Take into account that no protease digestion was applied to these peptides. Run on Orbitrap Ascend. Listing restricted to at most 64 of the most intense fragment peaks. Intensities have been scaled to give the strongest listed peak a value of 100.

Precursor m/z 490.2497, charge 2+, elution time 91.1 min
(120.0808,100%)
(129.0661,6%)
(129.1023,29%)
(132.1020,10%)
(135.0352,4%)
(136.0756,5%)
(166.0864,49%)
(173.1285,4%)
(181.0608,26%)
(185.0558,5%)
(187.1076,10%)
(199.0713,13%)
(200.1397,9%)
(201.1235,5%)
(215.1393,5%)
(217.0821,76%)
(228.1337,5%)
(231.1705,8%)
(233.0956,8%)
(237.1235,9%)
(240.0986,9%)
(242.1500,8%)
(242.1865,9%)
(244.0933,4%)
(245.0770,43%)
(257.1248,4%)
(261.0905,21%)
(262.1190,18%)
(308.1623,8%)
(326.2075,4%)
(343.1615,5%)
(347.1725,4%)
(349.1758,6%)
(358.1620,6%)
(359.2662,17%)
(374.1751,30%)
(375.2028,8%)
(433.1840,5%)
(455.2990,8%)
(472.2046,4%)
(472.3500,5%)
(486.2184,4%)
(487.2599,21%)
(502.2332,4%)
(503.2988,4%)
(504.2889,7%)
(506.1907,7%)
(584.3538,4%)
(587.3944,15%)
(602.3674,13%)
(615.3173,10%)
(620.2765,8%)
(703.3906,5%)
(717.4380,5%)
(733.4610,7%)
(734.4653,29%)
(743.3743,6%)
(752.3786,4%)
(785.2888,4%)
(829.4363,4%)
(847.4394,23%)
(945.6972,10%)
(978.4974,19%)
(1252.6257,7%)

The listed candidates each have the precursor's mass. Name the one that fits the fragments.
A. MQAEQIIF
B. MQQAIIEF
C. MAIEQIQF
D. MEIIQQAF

D, namely MEIIQQAF.

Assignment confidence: 0.99
Annotated peaks:
mz,ion
166.0864,y1
237.1235,y2
261.0905,b2
374.1751,b3
487.2599,b4
615.3173,b5
743.3743,b6
347.1725,y3-H2O
233.0956,a2
120.0808,imm F